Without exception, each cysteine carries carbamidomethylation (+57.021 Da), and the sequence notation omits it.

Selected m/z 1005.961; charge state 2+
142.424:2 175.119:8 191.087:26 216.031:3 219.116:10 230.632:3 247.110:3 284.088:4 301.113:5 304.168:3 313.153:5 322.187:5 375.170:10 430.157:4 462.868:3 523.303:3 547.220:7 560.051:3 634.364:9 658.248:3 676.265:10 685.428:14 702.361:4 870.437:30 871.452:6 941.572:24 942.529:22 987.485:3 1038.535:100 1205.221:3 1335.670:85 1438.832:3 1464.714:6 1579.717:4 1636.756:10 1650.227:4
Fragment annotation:
ion	m/z
y1 +R	175.119
y2 +E	304.168
y6	702.361
y8 +PA	870.437
y10 +PA	1038.535
y13 +PAE	1335.670
y14 +E	1464.714
y15 +D	1579.717
b2 +M(+15.99)V	247.110
b3 +Q	375.170
b5 +GD	547.220
b6 +E	676.265
b16	1636.756
b6-H2O	658.248
a2	219.116
internal QGD	301.113
internal QGDE	430.157
Shortlist: {"M(+15.99)VQGDEPAEPAPAAQQAER": "secure"}
Elemental formula: C82H131N25O32S | Matched intensity: 68% | Protein: Transcriptional regulator BlaI (blaI1, A0ABY3Z1E1) | Residues: 104-122 | Organism: Streptomyces rimosus | Observed mass: 2009.907 Da

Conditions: Taxon: Streptomyces rimosus subsp. rimosus. Conditions of this sample: material: cells. Proteins were proteolysed with trypsin. For these measurements the instrument was Q Exactive HF. The software merged each recognised isotope cluster into one peak at charge 1.